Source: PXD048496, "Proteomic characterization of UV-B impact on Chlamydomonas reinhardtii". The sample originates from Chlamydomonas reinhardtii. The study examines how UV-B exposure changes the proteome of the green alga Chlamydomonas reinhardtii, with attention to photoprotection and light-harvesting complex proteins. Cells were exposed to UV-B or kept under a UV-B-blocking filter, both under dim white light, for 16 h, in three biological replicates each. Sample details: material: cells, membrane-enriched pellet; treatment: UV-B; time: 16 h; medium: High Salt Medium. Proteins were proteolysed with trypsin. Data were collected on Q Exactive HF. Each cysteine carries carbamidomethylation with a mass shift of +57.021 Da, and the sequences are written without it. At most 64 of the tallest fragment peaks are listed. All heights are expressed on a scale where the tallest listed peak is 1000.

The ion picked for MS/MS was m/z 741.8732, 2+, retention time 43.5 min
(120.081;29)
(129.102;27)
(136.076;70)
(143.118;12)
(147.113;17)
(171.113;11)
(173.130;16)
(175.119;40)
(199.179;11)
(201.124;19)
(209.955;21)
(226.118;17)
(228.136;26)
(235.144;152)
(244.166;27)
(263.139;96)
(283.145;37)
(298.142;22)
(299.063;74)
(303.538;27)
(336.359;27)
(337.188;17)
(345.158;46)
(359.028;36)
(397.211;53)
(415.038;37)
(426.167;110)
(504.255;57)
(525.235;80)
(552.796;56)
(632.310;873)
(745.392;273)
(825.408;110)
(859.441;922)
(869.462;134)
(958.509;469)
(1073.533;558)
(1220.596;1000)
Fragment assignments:
- 1220.596: y(12)
- 859.441: y(9)
- 632.310: y(7)
- 1073.533: y(11)
- 958.509: y(10)
- 745.392: y(8)
- 235.144: a(2)
- 426.167: int. YFD
- 263.139: b(2)
- 525.235: b(4)
- 136.076: Imm-Y
- 504.255: y(5)
- 175.119: y(1)
- 120.081: Imm-F
- 228.136: int. NI
- 143.118: int. IG-CO
- 171.113: int. IG
Plausible peptides: {"VYFDVNIGANSAGR": "99%"}
Modifications: none; Molecular formula: C65H99N19O21; Calculated mass: 1481.7263 Da; Precursor error: +3.7 ppm; Intensity explained: 85%; Cleavages seen: 8 of 13; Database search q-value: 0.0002; Protein's organism: Chlamydomonas reinhardtii; Observed mass: 1481.732 Da